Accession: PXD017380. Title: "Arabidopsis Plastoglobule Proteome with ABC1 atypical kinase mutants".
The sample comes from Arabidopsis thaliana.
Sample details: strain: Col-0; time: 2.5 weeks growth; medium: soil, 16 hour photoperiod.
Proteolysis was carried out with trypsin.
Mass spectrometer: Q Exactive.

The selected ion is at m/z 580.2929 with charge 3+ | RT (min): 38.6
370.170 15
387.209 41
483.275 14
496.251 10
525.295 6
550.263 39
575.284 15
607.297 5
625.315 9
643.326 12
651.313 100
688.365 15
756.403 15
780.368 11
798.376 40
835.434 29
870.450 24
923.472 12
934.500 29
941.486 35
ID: GSLHTFLNAFTYPDR (very strong)
Molecular formula: C80H115N21O23
Share of listed intensity explained: 68%
Cleavages seen: 7 of 14
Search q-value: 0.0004
Measured neutral mass: 1737.857 Da
Ion assignments: 370.17 (y(3)-NH3), 496.25 (b(5)), 550.26 (y(4)), 625.32 (b(6)-H2O), 643.33 (b(6)), 651.31 (y(5)), 756.40 (b(7)), 780.37 (y(6)-H2O), 798.38 (y(6)), 870.45 (b(8)), 923.47 (b(9)-H2O), 941.49 (b(9))